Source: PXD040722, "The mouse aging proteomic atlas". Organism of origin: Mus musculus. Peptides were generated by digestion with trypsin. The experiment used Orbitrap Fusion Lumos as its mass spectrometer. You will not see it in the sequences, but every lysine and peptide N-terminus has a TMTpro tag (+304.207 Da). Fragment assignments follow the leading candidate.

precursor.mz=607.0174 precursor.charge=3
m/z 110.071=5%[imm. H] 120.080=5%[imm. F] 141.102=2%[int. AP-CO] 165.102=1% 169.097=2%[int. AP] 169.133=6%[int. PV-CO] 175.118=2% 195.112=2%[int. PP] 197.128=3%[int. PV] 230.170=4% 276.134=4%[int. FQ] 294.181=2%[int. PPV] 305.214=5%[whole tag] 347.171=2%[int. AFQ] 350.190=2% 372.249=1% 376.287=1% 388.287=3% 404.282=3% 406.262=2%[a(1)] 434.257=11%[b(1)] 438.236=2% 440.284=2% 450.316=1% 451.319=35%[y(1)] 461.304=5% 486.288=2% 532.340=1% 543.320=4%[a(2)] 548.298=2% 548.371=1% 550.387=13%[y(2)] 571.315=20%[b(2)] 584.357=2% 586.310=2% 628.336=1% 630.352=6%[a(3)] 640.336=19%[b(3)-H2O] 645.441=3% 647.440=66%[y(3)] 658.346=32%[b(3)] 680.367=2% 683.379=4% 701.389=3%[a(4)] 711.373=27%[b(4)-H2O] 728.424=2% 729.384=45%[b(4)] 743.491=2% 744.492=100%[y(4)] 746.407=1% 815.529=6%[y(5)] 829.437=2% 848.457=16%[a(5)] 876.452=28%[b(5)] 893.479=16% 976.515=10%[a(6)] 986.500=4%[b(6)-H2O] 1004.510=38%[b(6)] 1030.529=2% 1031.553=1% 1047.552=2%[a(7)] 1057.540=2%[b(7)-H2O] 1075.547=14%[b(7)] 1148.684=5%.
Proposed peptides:
#1 EHSAFQAPPVK (prob. 0.99)
Mods: only the fixed ones; Formula: C71[13C]14H133N17[15N]4O22; Monoisotopic mass: 1818.0285 Da; Precursor mass error: +1.0 ppm; Explained intensity: 87%; Backbone bonds with an ion: 10 of 10; Source protein: Translocating chain-associated membrane protein 1 (Tram1, Q91V04); Protein positions: 325-335; Species: Mus musculus; Neutral mass: 1818.030 Da